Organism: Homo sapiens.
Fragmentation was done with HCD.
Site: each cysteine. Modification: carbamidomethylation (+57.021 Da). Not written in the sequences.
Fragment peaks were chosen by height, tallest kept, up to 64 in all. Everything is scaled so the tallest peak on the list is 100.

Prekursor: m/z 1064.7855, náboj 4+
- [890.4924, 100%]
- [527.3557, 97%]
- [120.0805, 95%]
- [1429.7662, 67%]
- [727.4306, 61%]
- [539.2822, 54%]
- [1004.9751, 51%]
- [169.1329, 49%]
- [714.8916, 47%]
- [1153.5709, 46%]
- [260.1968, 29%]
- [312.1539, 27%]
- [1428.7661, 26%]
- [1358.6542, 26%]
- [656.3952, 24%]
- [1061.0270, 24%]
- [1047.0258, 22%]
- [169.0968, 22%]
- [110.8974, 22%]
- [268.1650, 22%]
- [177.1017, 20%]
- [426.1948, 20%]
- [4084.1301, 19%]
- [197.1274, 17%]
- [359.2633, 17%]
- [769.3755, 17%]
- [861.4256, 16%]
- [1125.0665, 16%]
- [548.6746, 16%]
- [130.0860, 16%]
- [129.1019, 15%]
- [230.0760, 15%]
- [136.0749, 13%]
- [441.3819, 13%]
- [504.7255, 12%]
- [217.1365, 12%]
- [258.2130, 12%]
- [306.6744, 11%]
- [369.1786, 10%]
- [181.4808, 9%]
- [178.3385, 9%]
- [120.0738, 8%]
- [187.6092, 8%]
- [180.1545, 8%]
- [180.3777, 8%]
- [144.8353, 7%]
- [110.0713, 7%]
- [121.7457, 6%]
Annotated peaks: 110.07 imm(H), 120.08 imm(F), 129.10 y1-H2O, 130.09 y1-NH3, 136.07 imm(Y), 169.10 int PA, 169.13 int PV-CO, 197.13 int PV, 217.14 a2, 230.08 int DN, 260.20 y2, 268.17 int PAV, 312.15 int PVD, 359.26 y3, 369.18 int AEPA, 426.19 int PVDN, 527.36 y5, 539.28 int PVDNL, 656.40 y6, 714.89 y13²⁺, 727.43 y7, 769.38 b22³⁺, 861.43 b16²⁺, 890.49 y8, 1061.03 b20²⁺, 1125.07 b21²⁺, 1153.57 b22²⁺, 1428.77 y13
Peptide call: MLSVAGADHIITM(ox)DLHASQIQGFFDIPVDNLYAEPAVLK
Chance of being right: 0.65
Close rivals: M(ox)LSVAGADHIITMDLHASQIQGFFDIPVDNLYAEPAVLK 0.25
The peaks do not settle the modification site.
Protein: Ribose-phosphate pyrophosphokinase 1 (PRPS1, P60891)
Protein positions: 115-153
Species: Homo sapiens